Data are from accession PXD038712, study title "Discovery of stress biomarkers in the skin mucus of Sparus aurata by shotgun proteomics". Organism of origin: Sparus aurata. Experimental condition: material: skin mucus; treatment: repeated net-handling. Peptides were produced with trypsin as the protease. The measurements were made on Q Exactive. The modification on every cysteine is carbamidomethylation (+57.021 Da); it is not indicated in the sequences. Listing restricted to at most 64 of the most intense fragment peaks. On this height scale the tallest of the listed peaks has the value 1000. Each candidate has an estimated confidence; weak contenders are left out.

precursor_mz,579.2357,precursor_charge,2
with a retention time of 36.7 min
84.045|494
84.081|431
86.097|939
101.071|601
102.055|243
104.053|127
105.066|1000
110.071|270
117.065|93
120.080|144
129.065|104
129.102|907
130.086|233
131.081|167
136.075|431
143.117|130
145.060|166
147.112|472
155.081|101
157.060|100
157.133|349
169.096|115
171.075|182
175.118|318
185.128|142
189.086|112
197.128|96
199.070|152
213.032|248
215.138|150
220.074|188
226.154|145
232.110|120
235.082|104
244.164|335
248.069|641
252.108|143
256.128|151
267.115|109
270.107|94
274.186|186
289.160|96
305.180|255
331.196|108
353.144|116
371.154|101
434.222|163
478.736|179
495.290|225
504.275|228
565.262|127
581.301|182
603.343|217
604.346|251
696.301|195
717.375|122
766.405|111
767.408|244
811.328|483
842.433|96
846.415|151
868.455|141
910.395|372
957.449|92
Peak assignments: y1 = 147.112, y3 = 305.180, y4 = 434.222, y5 = 565.262, y6 = 696.301, y7 = 811.328, y8 = 910.395, b2 = 248.069, y1-H2O = 129.102, y1-NH3 = 130.086, a2 = 220.074, imm E-H2O = 84.045, imm K-NH3 = 84.081, imm E = 102.055, imm M = 104.053
Possible identities:
* SCVDMMEGTK [near certain, 99%]
Chemical formula: C44H76N12O18S3
Monoisotopic mass: 1156.4563 Da
Intensity explained: 34%
Bond coverage: 7 of 9
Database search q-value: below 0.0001
Measured neutral mass: 1156.457 Da